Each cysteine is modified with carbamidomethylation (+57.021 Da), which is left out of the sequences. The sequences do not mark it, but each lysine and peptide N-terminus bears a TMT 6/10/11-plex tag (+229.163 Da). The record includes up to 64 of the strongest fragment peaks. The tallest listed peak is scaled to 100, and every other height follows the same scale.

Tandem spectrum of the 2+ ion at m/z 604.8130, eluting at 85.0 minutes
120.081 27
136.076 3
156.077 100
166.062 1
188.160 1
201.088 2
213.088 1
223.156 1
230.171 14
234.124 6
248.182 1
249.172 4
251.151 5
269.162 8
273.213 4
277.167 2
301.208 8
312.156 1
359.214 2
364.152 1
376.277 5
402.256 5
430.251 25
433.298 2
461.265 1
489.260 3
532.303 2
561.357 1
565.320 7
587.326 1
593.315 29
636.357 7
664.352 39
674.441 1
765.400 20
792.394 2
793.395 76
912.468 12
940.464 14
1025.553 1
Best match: AEYAEFLH
Match probability: 0.99
Molecular formula: C54[13C]4H82N11[15N]O16 | Calculated monoisotopic mass: 1207.6076 Da | Protein match: Dynamin-3 (Dnm3, Q8BZ98) | Location: 78-85 | Termini: one end was not made by the enzyme | Order taken from the database: none
Fragment ions: imm(F) at 120.08, imm(Y) at 136.08, y1 at 156.08, AE internal at 201.09, whole tag at 230.17, y2-H2O at 251.15, y2 at 269.16, a1 at 273.21, b1 at 301.21, EYA internal at 364.15, a2 at 402.26, b2 at 430.25, a3 at 565.32, b3 at 593.32, a4 at 636.36, b4 at 664.35, a5 at 765.40, b5 at 793.40, a6 at 912.47, b6 at 940.46

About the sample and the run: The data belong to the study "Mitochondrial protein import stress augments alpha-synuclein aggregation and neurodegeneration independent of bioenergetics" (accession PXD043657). Biological source: Mus musculus. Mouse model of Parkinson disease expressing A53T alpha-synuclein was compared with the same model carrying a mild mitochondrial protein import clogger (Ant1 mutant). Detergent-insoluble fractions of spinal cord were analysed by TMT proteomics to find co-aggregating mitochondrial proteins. Sample conditions: material: spinal cord, Triton X-100 insoluble fraction; extract: 0.5% Triton X-100 insoluble fraction. Cleaved with trypsin. The data come from Orbitrap Fusion Lumos.